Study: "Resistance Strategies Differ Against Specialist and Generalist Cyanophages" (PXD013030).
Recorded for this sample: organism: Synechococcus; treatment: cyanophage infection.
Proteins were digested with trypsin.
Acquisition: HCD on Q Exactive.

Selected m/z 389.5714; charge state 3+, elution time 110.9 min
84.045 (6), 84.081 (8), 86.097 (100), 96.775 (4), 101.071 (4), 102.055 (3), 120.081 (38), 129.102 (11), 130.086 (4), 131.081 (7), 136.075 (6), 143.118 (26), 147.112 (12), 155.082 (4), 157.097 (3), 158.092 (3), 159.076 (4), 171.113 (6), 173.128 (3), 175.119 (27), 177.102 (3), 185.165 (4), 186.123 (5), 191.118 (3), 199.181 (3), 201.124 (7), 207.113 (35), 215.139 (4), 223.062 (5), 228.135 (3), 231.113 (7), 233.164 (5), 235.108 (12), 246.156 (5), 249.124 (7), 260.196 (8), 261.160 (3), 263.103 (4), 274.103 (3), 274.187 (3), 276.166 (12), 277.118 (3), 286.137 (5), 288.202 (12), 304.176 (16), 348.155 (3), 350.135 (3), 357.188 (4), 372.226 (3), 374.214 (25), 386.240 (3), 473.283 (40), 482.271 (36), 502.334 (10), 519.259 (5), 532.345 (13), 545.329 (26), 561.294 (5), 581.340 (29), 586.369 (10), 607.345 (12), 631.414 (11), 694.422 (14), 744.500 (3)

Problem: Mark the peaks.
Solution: [(175.119, "y(1) +R"), (246.156, "y(2) +A"), (374.214, "y(3) +Q"), (473.283, "y(4) +V"), (586.369, "y(5) +L"), (482.271, "b(4)"), (581.340, "b(5) +V"), (694.422, "b(6) +L"), (158.092, "y(1)-NH3"), (357.188, "y(3)-NH3"), (228.135, "internal VQ"), (84.045, "Q-NH3 immonium"), (86.097, "L/I immonium"), (101.071, "Q immonium")]

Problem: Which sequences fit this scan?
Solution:
- RPIDVLVQAR: near certain

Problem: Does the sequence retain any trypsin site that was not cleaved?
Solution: None were missed.